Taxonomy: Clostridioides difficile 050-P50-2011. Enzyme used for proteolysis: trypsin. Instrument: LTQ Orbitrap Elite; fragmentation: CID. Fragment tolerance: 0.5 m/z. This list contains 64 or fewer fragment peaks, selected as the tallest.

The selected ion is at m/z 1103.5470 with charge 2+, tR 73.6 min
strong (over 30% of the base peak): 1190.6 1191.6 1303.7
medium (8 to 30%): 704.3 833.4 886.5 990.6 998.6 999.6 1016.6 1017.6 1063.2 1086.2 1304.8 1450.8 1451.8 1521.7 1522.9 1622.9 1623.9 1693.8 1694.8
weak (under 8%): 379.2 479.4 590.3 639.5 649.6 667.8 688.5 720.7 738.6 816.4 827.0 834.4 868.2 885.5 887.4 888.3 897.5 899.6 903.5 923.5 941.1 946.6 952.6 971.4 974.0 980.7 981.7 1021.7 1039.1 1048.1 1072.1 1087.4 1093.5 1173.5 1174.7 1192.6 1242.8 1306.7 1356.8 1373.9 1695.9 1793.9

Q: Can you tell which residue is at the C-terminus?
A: Arginine, i.e. R.

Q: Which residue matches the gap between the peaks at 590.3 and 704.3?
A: The match is asparagine (N): gap 114.0, residue mass 114.0.

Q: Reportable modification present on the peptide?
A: Yes. Mods: oxidation on M9.

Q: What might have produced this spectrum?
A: QVVSVATAM(ox)IPFLENDDANR
Assignment confidence: firm

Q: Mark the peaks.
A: 590.3 = y_5 | 704.3 = y_6 | 738.6 = b_8-H2O | 816.4 = y_7-NH3 | 833.4 = y_7 | 834.4 = y_7 isotope | 885.5 = b_9-H2O | 886.5 = b_9-NH3 | 887.4 = b_9-NH3 isotope | 903.5 = b_9 | 946.6 = y_8 | 998.6 = b_10-H2O | 1016.6 = b_10 | 1093.5 = y_9 | 1173.5 = y_10-NH3 | 1190.6 = y_10 | 1191.6 = y_10 isotope | 1242.8 = b_12-H2O | 1303.7 = y_11 | 1304.8 = y_11 isotope | 1356.8 = b_13-NH3 | 1373.9 = b_13 | 1450.8 = y_12 | 1451.8 = y_12 isotope | 1521.7 = y_13 | 1522.9 = y_13 isotope | 1622.9 = y_14 | 1623.9 = y_14 isotope | 1693.8 = y_15 | 1694.8 = y_15 isotope

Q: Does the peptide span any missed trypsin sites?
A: No, none.

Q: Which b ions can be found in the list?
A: b9, b10 and b13.

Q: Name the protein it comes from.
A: DNA-directed RNA polymerase subunit beta (rpoB, Q18CF1), residues 638 to 657.

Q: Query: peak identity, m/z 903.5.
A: m/z 903.5 is assigned as b_9, that is, the first 9 residues (QVVSVATAM), charge 1+.